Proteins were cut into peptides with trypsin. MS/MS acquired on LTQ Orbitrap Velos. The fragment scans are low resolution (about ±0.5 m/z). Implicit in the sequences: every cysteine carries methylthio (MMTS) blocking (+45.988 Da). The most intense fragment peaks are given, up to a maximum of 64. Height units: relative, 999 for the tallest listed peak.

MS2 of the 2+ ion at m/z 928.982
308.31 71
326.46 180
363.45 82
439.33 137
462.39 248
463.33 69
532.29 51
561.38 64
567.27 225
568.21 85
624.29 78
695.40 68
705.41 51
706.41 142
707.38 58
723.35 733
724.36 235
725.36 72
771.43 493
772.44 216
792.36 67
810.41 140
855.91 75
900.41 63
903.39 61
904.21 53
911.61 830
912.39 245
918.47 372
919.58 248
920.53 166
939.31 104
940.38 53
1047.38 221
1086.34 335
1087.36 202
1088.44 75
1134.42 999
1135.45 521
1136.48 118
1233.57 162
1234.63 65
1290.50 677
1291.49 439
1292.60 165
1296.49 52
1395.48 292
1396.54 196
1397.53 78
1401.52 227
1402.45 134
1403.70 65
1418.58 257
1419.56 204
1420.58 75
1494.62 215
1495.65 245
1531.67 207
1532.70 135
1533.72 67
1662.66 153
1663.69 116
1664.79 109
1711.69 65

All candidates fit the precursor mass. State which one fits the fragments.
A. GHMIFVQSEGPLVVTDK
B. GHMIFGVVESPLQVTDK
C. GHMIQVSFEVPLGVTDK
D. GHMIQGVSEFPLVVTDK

D

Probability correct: 99%
Ion assignments: 624.29 [b6]; 723.35 [b7]; 724.36 [b7 13C]; 771.43 [y7]; 772.44 [y7 13C]; 792.36 [b8-H2O]; 855.91 [b16²⁺]; 918.47 [y8]; 919.58 [y8 13C]; 939.31 [b9]; 940.38 [b9 13C]; 1047.38 [y9]; 1086.34 [b10]; 1087.36 [b10 13C]; 1134.42 [y10]; 1135.45 [y10 13C]; 1233.57 [y11]; 1234.63 [y11 13C]; 1290.50 [y12]; 1291.49 [y12 13C]; 1296.49 [b12]; 1395.48 [b13]; 1396.54 [b13 13C]; 1401.52 [y13-NH3]; 1402.45 [y13-NH3 13C]; 1418.58 [y13]; 1419.56 [y13 13C]; 1494.62 [b14]; 1495.65 [b14 13C]; 1531.67 [y14]; 1532.70 [y14 13C]; 1662.66 [y15]; 1663.69 [y15 13C]